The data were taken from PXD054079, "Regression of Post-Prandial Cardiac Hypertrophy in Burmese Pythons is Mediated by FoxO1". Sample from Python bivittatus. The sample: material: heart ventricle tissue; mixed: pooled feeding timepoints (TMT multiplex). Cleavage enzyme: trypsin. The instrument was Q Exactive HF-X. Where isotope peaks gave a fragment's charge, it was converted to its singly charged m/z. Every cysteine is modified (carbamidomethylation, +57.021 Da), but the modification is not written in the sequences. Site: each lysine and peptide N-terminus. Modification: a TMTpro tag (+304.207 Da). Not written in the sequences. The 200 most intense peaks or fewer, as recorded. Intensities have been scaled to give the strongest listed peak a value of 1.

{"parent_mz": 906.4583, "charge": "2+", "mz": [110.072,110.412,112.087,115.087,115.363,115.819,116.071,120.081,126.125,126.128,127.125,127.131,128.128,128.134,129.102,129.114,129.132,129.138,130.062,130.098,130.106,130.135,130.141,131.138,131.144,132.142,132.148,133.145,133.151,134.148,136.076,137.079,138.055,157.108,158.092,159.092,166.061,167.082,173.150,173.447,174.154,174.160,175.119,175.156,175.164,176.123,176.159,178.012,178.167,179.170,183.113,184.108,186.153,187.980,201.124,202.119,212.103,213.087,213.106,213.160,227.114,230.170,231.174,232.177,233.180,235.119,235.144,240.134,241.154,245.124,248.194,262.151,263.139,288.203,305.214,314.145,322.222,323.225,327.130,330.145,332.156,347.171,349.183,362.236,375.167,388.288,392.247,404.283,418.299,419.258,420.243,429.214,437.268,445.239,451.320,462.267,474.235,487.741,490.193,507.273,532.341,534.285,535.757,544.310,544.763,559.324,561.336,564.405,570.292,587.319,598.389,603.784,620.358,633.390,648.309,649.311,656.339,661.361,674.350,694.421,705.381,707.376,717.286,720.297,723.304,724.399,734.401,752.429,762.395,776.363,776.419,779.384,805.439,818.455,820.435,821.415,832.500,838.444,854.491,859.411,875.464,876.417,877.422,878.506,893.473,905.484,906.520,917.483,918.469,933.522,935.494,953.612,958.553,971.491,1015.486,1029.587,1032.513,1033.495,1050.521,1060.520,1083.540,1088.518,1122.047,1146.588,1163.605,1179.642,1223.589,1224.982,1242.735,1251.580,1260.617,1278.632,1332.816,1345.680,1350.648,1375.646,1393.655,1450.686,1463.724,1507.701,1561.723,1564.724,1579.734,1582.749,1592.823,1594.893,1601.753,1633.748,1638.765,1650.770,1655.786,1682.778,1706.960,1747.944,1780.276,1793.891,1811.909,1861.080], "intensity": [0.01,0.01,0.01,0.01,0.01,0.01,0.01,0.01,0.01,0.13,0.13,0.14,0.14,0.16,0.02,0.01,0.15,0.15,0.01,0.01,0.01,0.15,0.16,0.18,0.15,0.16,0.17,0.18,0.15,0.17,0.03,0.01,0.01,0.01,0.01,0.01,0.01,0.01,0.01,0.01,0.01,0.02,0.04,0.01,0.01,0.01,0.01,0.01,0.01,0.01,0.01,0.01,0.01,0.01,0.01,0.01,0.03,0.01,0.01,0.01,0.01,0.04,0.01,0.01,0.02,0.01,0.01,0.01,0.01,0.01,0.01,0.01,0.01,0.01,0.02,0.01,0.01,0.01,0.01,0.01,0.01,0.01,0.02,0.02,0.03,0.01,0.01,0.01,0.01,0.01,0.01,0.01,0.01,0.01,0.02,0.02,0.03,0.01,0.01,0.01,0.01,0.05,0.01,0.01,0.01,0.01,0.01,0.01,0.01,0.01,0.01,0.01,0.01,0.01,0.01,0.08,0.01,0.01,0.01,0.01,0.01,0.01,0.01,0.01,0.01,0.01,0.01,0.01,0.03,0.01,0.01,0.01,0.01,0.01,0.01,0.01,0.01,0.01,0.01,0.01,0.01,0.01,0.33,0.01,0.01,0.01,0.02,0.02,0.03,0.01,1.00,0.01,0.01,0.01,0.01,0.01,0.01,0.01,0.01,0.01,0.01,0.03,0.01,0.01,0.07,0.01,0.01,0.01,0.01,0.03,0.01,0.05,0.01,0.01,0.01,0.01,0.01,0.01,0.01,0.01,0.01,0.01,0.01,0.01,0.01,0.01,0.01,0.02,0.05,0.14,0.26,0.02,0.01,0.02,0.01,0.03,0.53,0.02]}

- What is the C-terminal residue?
  Arginine [R].

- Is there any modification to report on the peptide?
  No, none.

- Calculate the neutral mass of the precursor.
  1810.902 Da, which is the difference m/z − 1.00728 multiplied by 2.

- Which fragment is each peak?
  935.494 y8
1811.909 parent
877.422 b6
131.138 tag reporter
133.145 tag reporter
132.148 tag reporter
134.148 tag reporter
130.141 tag reporter
132.142 tag reporter
128.134 tag reporter
129.132 tag reporter
129.138 tag reporter
131.144 tag reporter
130.135 tag reporter
133.151 tag reporter
128.128 tag reporter
127.131 tag reporter
126.128 tag reporter
127.125 tag reporter
649.311 b4
1163.605 y10
1278.632 y11
534.285 b3
175.119 y1
918.469 y8-17
212.103 internal-PN
375.167 internal-PNY
1088.518 b8
1251.580 b9
474.235 internal-PNYV
136.076 imm. Y
762.395 b5
305.214 intact tag
917.483 y8-18
462.267 y4
362.236 b1
349.183 y3
445.239 y4-17
561.336 y5
1050.521 y9
587.319 internal-PNYVL
724.399 y6
262.151 y2
1350.648 b10
158.092 y1-17
1450.686 y13
821.415 y7-17
332.156 y3-17
1033.495 y9-17
859.411 b6-18
419.258 b2
1223.589 a9
245.124 y2-17
112.087 imm. R-17
1260.617 y11-18
1463.724 b11
157.108 y1-18
184.108 internal-PN-28
1375.646 y12-18
838.444 y7
1393.655 y12
674.350 internal-PNYVLS
820.435 y7-18
1032.513 y9-18
263.139 internal-YV
490.193 internal-DPNY
327.130 internal-DPN
707.376 y6-17
176.123 y1 isotope
544.310 y5-17
1146.588 y10-17
734.401 a5
201.124 internal-LS
126.125 tag reporter
213.106 internal-PN isotope
213.160 internal-VL
1060.520 a8
213.087 internal-DP
183.113 internal-LS-18
235.144 internal-YV-28
129.114 imm. R
137.079 imm. Y isotope

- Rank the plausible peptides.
  1) GGDDLDPNYVLSSR 99%

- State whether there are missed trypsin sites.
  The peptide contains none.

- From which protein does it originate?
  Creatine kinase M-type (CKM, A0A9F2QYM1), residues 117 to 130.